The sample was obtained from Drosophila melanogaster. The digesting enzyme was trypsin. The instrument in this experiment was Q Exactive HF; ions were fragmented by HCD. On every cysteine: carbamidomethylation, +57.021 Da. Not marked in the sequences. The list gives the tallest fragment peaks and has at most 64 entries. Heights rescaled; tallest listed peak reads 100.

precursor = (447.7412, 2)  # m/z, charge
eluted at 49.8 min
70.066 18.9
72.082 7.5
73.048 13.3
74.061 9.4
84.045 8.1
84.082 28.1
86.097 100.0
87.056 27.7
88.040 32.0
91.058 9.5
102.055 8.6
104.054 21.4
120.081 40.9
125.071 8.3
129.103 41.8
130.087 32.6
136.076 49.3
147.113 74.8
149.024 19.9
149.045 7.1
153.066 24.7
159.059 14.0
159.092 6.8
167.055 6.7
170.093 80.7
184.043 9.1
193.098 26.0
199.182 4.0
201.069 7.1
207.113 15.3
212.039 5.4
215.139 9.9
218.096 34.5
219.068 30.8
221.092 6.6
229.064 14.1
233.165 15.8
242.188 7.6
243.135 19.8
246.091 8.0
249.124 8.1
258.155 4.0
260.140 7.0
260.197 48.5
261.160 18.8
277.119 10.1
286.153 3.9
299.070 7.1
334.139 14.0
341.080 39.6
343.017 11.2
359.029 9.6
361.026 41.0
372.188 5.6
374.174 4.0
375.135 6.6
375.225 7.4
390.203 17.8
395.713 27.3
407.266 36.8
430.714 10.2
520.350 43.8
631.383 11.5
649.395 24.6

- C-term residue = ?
  It is lysine (K).

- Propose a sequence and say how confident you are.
  NMEIFIK, probability 0.99

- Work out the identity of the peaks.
  - 84.045: imm(E-18)
- 84.082: imm(K-17)
- 86.097: imm(L/I)
- 87.056: a1
- 102.055: imm(E)
- 104.054: imm(M)
- 120.081: imm(F)
- 129.103: y1-18
- 130.087: y1-17
- 147.113: y1
- 218.096: a2
- 229.064: b2-17
- 242.188: y2-18
- 246.091: b2
- 260.197: y2
- 374.174: MEI internal
- 375.135: b3
- 390.203: EIF internal
- 407.266: y3
- 520.350: y4
- 631.383: y5-18
- 649.395: y5